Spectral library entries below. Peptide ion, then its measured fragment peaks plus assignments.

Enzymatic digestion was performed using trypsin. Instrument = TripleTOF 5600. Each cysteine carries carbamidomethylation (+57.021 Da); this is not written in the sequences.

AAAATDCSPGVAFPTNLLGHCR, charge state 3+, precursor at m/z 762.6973
115.087 46 "a2+", 120.081 48 "imm. F", 143.082 129 "b2+", 155.081 39 "int(PG)", 169.096 40, 214.119 203 "b3+", 226.116 29, 226.157 36, 242.112 24 "int(SPG)", 244.130 27 "int(AAT)"
254.150 71 "int(PGV)", 257.160 64 "a4+", 270.109 24, 285.155 132 "b4+", 295.140 28, 297.157 42, 297.194 30, 313.149 40 "y5-NH3++", 315.167 35 "int(AAAT)", 325.187 79 "int(PGVA)"
335.151 57 "y2+", 341.182 30 "int(SPGV)", 368.192 59 "b5-H2O+", 373.137 24, 386.202 77 "b5+", 412.221 28, 426.236 38 "int(PTNL)", 444.257 49, 472.205 46 "y3+", 472.253 57 "int(PGVAF)"
483.220 36 "b6-H2O+", 501.228 81 "b6+", 529.229 199 "y4+", 588.219 25, 642.312 214 "y5+", 643.250 26 "b7-H2O+", 661.263 32 "b7+", 730.278 43 "b8-H2O+", 748.297 44 "b8+", 755.398 79 "y6+"
788.327 25, 852.411 27 "y7-NH3+", 869.437 94 "y7+", 902.366 32 "b10+", 970.489 82 "y8+", 1049.527 44 "y9-H2O+", 1050.512 83 "y9-NH3+", 1067.539 999, 1067.544 91 "y9+", 1214.608 295 "y10+"
1285.646 300 "y11+", 1384.705 24 "y12+", 1441.734 45 "y13+", 1538.795 415 "y14+", 1625.820 130 "y15+", 1785.855 159 "y16+", 1900.879 210 "y17+", 2001.930 379 "y18+", 2072.965 28 "y19+", 2072.972 107
2143.981 82, 2144.011 42 "y20+", 2268.070 116, 2286.080 628 "precursor+"
Match confidence: 99%

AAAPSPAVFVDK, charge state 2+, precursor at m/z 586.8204
110.074 767, 113.072 127, 115.090 197, 136.078 120, 141.100 135, 143.082 401 "b2+", 143.124 183, 157.097 113, 159.092 106, 169.092 212
185.091 169, 193.102 155, 198.085 113, 221.102 148, 239.117 113, 253.105 127, 260.118 134, 278.117 155, 296.139 148, 306.114 127
312.172 113, 335.160 107, 353.172 317, 361.160 113, 361.212 134 "y3+", 369.188 134, 388.222 141 "y7++", 403.210 134, 413.173 106, 415.242 155
452.227 106, 470.233 93, 475.221 120, 480.264 536 "y9++", 489.290 106, 508.273 225 "y4+", 515.786 176 "y10++", 546.271 149, 599.320 127 "int(PSPAVF)", 607.345 148 "y5+"
611.283 113, 631.354 324, 678.376 211 "y6+", 683.362 113, 698.380 106, 702.394 346, 703.386 140, 707.321 106, 719.343 106, 721.342 113
729.356 93, 749.346 111, 775.429 514 "y7+", 776.419 84, 813.414 84, 862.461 297 "y8+", 871.416 84, 872.437 107, 930.488 93, 931.509 84
959.520 999 "y9+", 1001.502 114, 1001.563 133, 1030.571 113 "y10+"
Match confidence: 99%

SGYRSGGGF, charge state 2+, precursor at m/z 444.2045
110.072 102, 112.087 92 "imm. R-NH3", 117.067 86 "a2+", 120.081 999 "imm. F", 129.101 83, 136.077 582 "imm. Y", 166.087 425 "y1+", 177.101 111, 184.073 121, 199.121 84
223.106 157 "y2+", 259.103 75 "int(SGGG)", 292.129 74, 303.145 148, 321.156 90, 360.166 74, 426.212 98, 426.263 81, 447.200 83 "b4-NH3+", 464.225 176 "b4+"
534.308 148, 578.275 139, 580.284 382 "y6+", 603.324 96, 607.288 102, 608.275 102 "b6+", 635.285 84, 637.305 268 "a7+", 653.301 86, 664.327 74
665.300 490 "b7+", 678.332 74, 683.287 37, 694.327 536 "a8+", 697.330 37, 701.293 46, 722.317 767 "b8+", 725.318 38, 740.354 46, 743.348 398 "y7+"
800.366 468 "y8+"
Match confidence: 99%

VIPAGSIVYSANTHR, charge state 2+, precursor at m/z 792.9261
110.075 29, 115.087 18, 120.083 31, 136.074 23 "imm. Y", 141.103 22 "int(PA-CO)", 169.098 22 "int(PA)", 173.131 18, 175.121 22 "y1+", 226.121 38 "int(PAG)", 252.141 26
265.172 22, 295.141 76, 312.176 45 "y2+", 313.151 80 "int(PAGS)", 328.137 23, 330.179 23, 351.204 25, 355.159 32, 381.248 28 "b4+", 383.157 58
394.208 27, 398.238 43, 408.228 95, 426.241 62, 438.273 22 "b5+", 497.309 22 "a6+", 507.294 31 "b6-H2O+", 525.302 106 "b6+", 527.272 63 "y4+", 589.290 28
598.316 59 "y5+", 620.377 23 "b7-H2O+", 623.266 23, 641.240 31, 670.358 22, 685.334 154 "y6+", 688.366 34, 712.357 26, 717.292 43, 775.334 49
783.896 25, 787.349 34, 848.398 442 "y7+", 852.443 31, 866.466 32, 866.953 43, 900.529 26 "b9+", 930.436 19 "y8-NH3+", 947.470 362 "y8+", 1060.553 135 "y9+"
1061.523 20, 1067.039 26, 1126.545 24, 1147.583 103 "y10+", 1186.586 40 "y11-H2O+", 1204.607 172 "y11+", 1275.566 19, 1275.655 76 "y12+", 1276.630 33, 1354.689 45 "y13-H2O+"
1354.708 26, 1372.704 999 "y13+", 1485.769 93 "y14+", 1584.676 58
Match confidence: 99%